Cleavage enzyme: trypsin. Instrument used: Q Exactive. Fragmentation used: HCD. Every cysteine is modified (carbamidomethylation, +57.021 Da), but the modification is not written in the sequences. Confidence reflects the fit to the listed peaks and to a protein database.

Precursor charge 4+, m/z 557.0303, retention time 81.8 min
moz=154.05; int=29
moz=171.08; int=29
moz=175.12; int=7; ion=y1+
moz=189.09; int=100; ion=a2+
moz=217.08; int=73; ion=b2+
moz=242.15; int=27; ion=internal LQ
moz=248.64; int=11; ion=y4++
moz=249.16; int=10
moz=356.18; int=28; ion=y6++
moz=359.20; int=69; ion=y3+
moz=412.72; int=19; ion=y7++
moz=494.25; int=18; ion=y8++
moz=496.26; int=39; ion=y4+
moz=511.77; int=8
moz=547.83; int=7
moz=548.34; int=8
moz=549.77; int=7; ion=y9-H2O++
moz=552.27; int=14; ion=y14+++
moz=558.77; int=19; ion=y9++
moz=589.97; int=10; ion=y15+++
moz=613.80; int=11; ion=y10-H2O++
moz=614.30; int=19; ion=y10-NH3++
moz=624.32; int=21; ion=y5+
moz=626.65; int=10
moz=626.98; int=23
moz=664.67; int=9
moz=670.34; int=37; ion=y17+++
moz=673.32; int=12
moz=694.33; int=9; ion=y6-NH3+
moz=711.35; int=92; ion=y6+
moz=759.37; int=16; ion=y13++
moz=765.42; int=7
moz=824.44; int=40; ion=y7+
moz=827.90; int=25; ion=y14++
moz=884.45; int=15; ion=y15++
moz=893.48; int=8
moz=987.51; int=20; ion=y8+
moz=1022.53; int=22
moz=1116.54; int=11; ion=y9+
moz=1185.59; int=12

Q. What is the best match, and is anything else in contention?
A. SELQIHSSVQEYISQHPSR (confidence 99%)